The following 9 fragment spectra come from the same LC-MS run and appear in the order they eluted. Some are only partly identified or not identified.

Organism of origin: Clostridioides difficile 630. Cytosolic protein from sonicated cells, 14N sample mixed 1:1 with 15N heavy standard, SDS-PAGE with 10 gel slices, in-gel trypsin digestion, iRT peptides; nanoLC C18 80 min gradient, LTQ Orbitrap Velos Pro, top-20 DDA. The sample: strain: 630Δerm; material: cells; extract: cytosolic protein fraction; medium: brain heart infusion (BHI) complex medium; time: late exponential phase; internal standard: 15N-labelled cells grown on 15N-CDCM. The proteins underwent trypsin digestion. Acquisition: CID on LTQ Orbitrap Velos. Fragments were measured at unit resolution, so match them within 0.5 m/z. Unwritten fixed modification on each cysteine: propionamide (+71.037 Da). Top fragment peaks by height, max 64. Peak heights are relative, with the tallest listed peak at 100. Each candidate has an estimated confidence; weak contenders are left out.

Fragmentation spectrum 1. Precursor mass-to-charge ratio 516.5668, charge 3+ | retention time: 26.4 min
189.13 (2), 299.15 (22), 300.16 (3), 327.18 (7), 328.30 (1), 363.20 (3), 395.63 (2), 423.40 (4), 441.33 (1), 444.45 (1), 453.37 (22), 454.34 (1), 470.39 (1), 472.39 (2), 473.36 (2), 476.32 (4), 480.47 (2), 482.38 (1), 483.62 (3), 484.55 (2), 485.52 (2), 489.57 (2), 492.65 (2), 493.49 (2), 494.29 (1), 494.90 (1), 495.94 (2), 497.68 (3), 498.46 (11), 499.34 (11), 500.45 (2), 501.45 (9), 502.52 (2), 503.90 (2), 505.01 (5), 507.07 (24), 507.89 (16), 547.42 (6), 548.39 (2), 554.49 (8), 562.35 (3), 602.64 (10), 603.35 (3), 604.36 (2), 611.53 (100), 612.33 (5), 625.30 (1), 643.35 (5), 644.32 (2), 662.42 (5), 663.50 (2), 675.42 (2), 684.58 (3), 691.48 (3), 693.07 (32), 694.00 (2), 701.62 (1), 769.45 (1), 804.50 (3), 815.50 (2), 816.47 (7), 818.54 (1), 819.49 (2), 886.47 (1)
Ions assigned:
363.20 → y3 +TDK
476.32 → y4 +I
547.42 → y5 +A
662.42 → y6 +N(deam)
453.37 → y8++ +DK
554.49 → y10++ +SD
611.53 → y11++ +N
693.07 → y12++ +Y
327.18 → b2 +YY
643.35 → b5 +NSD
501.45 → b8++ +DKN(deam)
602.64 → y11-H2O++
299.15 → a2
548.39 → y5 M+1
644.32 → b5 M+1
663.50 → y6 M+1
Shortlist:
- YYNSDDKN(deam)AITDK | 0.98
Formula: C66H98N16O27
Calculated monoisotopic mass: 1546.6787 Da
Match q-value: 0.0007
Precursor neutral mass: 1546.679 Da
Order not shown by the fragments: S4-D5, D6-K7, T11-K13

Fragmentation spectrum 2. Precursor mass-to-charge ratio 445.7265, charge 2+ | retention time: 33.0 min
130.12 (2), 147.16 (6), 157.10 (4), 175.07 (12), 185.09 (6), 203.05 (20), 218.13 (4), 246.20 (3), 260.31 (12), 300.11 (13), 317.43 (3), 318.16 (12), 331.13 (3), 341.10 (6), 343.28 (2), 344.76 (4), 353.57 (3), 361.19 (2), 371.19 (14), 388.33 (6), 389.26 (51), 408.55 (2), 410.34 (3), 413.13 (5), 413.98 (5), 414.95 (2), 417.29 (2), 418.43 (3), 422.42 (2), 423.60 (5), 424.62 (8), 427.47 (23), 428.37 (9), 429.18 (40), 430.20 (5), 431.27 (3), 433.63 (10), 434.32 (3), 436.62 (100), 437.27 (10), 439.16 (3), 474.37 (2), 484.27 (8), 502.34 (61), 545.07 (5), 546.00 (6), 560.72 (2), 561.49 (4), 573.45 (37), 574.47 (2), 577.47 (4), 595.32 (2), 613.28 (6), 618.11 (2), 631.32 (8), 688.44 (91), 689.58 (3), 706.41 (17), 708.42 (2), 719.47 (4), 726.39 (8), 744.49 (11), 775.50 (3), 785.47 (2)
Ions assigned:
147.16 → y1 +K
260.31 → y2 +I
389.26 → y3 +E
502.34 → y4 +I
573.45 → y5 +A
688.44 → y6 +D
775.50 → y7 +S
203.05 → b2 +N(deam)S
318.16 → b3 +D
631.32 → b6 +AIE
744.49 → b7 +I
130.12 → y1-NH3
185.09 → b2-H2O
300.11 → b3-H2O
371.19 → b4-H2O
484.27 → b5-H2O
613.28 → b6-H2O
726.39 → b7-H2O
175.07 → a2
361.19 → a4
436.62 → precursor-H2O++
574.47 → y5 M+1
689.58 → y6 M+1
Shortlist:
- N(deam)SDAIEIK | 0.99
Formula: C37H63N9O16
Calculated monoisotopic mass: 889.4393 Da
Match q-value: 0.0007
Precursor neutral mass: 889.438 Da
Order not shown by the fragments: none

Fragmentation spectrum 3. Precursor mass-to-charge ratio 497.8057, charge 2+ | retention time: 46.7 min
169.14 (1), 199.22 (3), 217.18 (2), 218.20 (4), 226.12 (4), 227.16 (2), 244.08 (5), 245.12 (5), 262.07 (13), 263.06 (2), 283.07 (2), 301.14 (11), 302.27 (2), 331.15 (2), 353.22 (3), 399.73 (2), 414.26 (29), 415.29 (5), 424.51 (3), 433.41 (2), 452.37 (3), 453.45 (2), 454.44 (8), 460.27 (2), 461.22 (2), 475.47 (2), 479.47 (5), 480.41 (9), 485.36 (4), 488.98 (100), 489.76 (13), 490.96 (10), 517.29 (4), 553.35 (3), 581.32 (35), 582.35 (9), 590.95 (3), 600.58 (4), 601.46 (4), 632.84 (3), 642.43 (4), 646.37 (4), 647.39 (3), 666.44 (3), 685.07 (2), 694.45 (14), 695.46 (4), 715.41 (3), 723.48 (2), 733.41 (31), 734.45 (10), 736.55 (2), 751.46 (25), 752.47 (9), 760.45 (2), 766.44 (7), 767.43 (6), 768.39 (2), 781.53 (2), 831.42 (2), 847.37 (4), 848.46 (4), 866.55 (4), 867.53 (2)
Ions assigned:
244.08 → y2 +PK
301.14 → y3 +G
414.26 → y4 +I
642.43 → y6 +VE
353.22 → b3 +PVR
452.37 → b4 +V
581.32 → b5 +E
694.45 → b6 +I
751.46 → b7 +G
848.46 → b8 +P
226.12 → y2-H2O
733.41 → b7-H2O
831.42 → b8-NH3
169.14 → a2
553.35 → a5
666.44 → a6
488.98 → precursor-H2O++
415.29 → y4 M+1
582.35 → b5 M+1
695.46 → b6 M+1
752.47 → b7 M+1
Shortlist:
- PVRVEIGPK | 0.99
Formula: C45H79N13O12
Calculated monoisotopic mass: 993.5971 Da
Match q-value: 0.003
Precursor neutral mass: 993.597 Da
Order not shown by the fragments: P1-R3

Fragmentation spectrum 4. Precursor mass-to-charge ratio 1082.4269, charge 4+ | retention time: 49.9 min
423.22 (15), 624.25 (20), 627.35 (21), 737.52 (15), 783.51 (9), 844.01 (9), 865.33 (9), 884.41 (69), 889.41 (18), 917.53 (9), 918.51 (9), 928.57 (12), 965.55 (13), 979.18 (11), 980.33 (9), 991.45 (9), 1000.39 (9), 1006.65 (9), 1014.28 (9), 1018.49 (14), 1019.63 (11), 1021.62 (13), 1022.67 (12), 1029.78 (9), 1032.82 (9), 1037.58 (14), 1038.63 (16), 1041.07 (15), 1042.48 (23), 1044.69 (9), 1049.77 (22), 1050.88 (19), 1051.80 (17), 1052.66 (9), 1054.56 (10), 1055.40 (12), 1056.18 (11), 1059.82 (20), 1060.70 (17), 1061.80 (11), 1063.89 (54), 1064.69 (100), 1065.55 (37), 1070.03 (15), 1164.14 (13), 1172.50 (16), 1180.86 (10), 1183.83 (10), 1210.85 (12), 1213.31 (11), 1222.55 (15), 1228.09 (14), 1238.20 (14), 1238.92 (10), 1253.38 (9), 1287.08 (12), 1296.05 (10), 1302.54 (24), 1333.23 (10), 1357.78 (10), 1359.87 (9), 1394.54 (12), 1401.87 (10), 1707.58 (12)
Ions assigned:
423.22 → y3 +FEK
627.35 → y5 +GF
928.57 → y8 +DSV
1042.48 → y9 +N
1357.78 → y12 +SNN
965.55 → y17++
1180.86 → y21++
1238.20 → y22++ +D
1302.54 → y23++ +E
1063.89 → y19-H2O++
Shortlist:
- NDTSSNNENNDSSQTN(deam)EDNTTNNSENQSNNNDSVGFFEK | 0.10
- NDTSSNNENNDSSQTNEDNTTNNSEN(deam)QSNNNDSVGFFEK | 0.10
- NDTSSNNENN(deam)DSSQTNEDNTTNNSENQSNNNDSVGFFEK | 0.10
- NDTSSNNEN(deam)NDSSQTNEDNTTNNSENQSNNNDSVGFFEK | 0.10
Same sequence; the site is what is uncertain.
Precursor neutral mass: 4325.678 Da

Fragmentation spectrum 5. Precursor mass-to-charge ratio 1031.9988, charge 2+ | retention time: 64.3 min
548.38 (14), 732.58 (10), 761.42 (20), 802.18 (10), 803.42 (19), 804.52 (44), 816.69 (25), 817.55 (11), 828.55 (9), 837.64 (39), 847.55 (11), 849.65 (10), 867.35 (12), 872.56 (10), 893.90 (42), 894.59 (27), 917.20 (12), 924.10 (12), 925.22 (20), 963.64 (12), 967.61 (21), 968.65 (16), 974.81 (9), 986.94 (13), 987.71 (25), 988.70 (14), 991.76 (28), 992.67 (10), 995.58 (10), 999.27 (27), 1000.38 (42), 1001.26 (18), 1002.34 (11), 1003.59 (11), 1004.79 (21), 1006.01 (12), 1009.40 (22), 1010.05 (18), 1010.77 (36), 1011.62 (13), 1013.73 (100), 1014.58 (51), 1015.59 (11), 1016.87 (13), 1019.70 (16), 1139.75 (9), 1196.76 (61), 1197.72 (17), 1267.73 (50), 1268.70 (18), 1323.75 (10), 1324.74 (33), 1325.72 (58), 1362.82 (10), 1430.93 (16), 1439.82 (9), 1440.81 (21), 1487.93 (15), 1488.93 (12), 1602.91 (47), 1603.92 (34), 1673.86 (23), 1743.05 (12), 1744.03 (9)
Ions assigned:
548.38 → y5
732.58 → y7 +AL
847.55 → y8 +D
1010.77 → y9 +Y
1139.75 → y10 +E
1196.76 → y11 +G
1267.73 → y12 +A
1430.93 → y13 +Y
1487.93 → y14 +G
1602.91 → y15 +N(deam)
802.18 → y15++
1673.86 → y16 +A
837.64 → y16++
893.90 → y17++ +I
1743.05 → b16
849.65 → b8-H2O
1011.62 → y9 M+1
1197.72 → y11 M+1
1268.70 → y12 M+1
1488.93 → y14 M+1
1603.92 → y15 M+1
1744.03 → b16 M+1
Shortlist:
- IYIAN(deam)GYAGEYDALNISSK | 0.95
Formula: C93H139N21O32
Calculated monoisotopic mass: 2061.9895 Da
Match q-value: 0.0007
Precursor neutral mass: 2061.983 Da
Order not shown by the fragments: I1-Y2, A13-L14, N15-I16, S17-K19

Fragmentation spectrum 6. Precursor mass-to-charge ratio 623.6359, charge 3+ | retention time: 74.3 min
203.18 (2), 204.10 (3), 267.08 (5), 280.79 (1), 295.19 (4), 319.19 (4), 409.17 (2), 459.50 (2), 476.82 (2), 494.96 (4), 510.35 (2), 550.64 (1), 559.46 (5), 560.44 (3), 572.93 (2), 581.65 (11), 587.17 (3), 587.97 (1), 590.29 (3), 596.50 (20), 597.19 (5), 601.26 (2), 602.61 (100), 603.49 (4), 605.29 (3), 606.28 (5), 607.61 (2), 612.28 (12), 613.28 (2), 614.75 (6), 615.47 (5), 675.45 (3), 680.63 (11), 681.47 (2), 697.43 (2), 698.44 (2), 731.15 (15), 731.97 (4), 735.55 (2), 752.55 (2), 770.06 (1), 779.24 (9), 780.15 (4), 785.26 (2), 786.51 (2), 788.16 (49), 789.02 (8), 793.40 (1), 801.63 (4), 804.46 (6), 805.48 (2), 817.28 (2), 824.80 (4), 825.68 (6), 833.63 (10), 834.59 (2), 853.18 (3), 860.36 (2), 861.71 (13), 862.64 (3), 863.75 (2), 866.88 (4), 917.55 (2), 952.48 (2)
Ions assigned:
204.10 → y2 +GK
319.19 → y3 +N(deam)
675.45 → y6 +DIK
804.46 → y7 +E
494.96 → y9++ +AI
559.46 → y10++ +E
680.63 → y12++ +IE
731.15 → y13++ +T
788.16 → y14++ +N
295.19 → b2 +M(ox)F
476.82 → b8++
833.63 → b14++
605.29 → b5-H2O
606.28 → b5-NH3
267.08 → a2
779.24 → y14-H2O++ or y14-NH3++
861.71 → y15++ or b15++
805.48 → y7 M+1
Shortlist:
- M(ox)FNTIEEAIEDIKN(deam)GK | 0.98
Formula: C80H129N19O30S
Calculated monoisotopic mass: 1867.8873 Da
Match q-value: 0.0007
Precursor neutral mass: 1867.886 Da
Order not shown by the fragments: M1-F2, I5-E6, D11-K13, G15-K16

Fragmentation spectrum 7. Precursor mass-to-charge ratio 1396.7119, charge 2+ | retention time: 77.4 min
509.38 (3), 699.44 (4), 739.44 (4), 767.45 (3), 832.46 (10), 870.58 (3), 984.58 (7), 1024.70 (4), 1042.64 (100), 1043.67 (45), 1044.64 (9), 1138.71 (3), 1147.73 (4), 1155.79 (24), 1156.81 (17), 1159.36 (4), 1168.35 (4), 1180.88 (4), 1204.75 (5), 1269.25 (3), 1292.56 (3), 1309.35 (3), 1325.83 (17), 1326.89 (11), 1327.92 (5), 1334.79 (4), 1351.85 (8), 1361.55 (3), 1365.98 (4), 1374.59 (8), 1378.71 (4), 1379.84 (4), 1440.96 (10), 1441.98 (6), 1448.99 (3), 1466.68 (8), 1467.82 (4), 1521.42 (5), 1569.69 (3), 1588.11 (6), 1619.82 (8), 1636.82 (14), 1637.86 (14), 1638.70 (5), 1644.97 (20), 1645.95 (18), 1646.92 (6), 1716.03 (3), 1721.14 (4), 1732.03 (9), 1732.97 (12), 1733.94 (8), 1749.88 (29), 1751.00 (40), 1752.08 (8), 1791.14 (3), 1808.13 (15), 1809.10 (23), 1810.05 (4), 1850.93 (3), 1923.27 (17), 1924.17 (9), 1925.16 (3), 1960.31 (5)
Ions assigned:
832.46 → y7
1042.64 → y9 +PI
1155.79 → y10 +I
1325.83 → y12 +GI
1440.96 → y13 +D
1644.97 → y15 +GF
1808.13 → y16 +Y
699.44 → b6
984.58 → b9 +GLD
1147.73 → b10 +Y
1204.75 → b11 +G
1351.85 → b12 +F
1466.68 → b13 +D
1636.82 → b15 +GI
1749.88 → b16 +I
1024.70 → y9-H2O
1138.71 → y10-NH3
1791.14 → y16-NH3
739.44 → b7-NH3
1334.79 → b12-NH3
1619.82 → b15-NH3
1732.03 → b16-H2O
1732.97 → b16-NH3
1043.67 → y9 M+1
1156.81 → y10 M+1
1326.89 → y12 M+1
1441.98 → y13 M+1
1467.82 → b13 M+1
1637.86 → b15 M+1
1645.95 → y15 M+1
1733.94 → b16-NH3 M+1
1751.00 → b16 M+1
Shortlist:
- NDEVQLGLDYGFDGIIPISELNIEK with an M+1 precursor | 0.90
Formula: C125H195N29O43
Calculated monoisotopic mass: 2790.3964 Da
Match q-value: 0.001
Precursor neutral mass: 2791.409 Da (M+1 peak)
Order not shown by the fragments: N1-L6, G7-D9, G14-I15, P17-I18, S19-K25

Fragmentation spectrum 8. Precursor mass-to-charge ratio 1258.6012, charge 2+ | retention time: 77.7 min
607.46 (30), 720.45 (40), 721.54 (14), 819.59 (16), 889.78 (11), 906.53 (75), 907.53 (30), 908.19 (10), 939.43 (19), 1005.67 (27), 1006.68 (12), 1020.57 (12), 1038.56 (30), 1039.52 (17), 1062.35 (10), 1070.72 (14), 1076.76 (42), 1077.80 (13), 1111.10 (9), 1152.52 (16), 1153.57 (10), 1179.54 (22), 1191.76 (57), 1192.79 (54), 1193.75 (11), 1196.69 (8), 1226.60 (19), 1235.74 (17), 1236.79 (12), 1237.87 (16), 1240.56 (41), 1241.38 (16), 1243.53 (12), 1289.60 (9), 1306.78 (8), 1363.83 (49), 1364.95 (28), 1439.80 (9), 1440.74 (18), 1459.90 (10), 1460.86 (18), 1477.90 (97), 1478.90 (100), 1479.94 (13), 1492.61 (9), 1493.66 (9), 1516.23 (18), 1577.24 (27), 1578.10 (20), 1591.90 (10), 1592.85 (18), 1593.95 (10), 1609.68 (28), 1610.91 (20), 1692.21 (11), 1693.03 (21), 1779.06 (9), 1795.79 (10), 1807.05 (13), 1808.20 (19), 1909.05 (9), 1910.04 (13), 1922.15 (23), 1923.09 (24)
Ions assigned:
607.46 → y5
720.45 → y6 +I
819.59 → y7 +V
906.53 → y8 +S
1005.67 → y9 +V
1076.76 → y10 +A
1191.76 → y11 +D
1363.83 → y13 +TA
1477.90 → y14 +N
1807.05 → y17 +DDV
1922.15 → y18 +D
1070.72 → y20++ +AM(ox)
939.43 → b8
1038.56 → b9 +V
1152.52 → b10 +N
1439.80 → b13 +TAD
1609.68 → b15 +AV
1795.79 → b17 +SV
1909.05 → b18 +I
1459.90 → y14-H2O
1460.86 → y14-NH3
1020.57 → b9-H2O
1492.61 → b14-H2O
1493.66 → b14-NH3
721.54 → y6 M+1
907.53 → y8 M+1
1006.68 → y9 M+1
1039.52 → b9 M+1
1077.80 → y10 M+1
1153.57 → b10 M+1
1192.79 → y11 M+1
1364.95 → y13 M+1
1478.90 → y14 M+1
1910.04 → b18 M+1
1923.09 → y18 M+1
Shortlist:
- FIDAM(ox)DDDVNTADAVSVIFELAK with an M+1 precursor | 0.99
Formula: C110H171N25O40S
Calculated monoisotopic mass: 2514.1836 Da
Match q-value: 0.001
Precursor neutral mass: 2515.188 Da (M+1 peak)
Order not shown by the fragments: F1-D3, A4-M5, T11-A12, F19-K23

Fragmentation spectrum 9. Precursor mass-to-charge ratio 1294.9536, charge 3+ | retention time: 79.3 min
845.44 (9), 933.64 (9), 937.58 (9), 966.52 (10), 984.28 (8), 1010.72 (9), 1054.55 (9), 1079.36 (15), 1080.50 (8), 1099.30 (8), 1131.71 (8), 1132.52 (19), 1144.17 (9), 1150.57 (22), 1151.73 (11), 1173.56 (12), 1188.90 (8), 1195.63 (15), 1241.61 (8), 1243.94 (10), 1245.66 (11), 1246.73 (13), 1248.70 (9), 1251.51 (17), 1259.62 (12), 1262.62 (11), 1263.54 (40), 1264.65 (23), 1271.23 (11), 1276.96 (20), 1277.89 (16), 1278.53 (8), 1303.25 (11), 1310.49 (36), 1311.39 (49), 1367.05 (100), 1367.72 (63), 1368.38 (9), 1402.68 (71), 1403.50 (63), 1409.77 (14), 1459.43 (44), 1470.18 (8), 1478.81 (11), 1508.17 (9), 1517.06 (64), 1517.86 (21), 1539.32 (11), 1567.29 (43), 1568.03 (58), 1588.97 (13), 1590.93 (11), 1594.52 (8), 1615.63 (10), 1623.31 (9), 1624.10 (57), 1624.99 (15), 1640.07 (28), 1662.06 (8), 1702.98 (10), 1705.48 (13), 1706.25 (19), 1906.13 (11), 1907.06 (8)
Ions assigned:
1906.13 → y16
1188.90 → y20++
1310.49 → y22++ +PF
1367.05 → y23++ +I
1402.68 → y24++ +A
1459.43 → y25++ +L
1517.06 → y26++ +D
1567.29 → y27++ +T
1624.10 → y28++ +L
1705.48 → y29++ +Y
966.52 → b9
1079.36 → b10 +L
1150.57 → b11 +A
1263.54 → b12 +I
1590.93 → b29-H2O++
1132.52 → b11-H2O or y19++
1080.50 → b10 M+1
1151.73 → b11 M+1
1264.65 → b12 M+1
1907.06 → y16 M+1
Shortlist:
- DGDDAYLTDLAIPFLIEDGFITEEEATN(deam)KYDFLK | 0.70
Precursor neutral mass: 3881.839 Da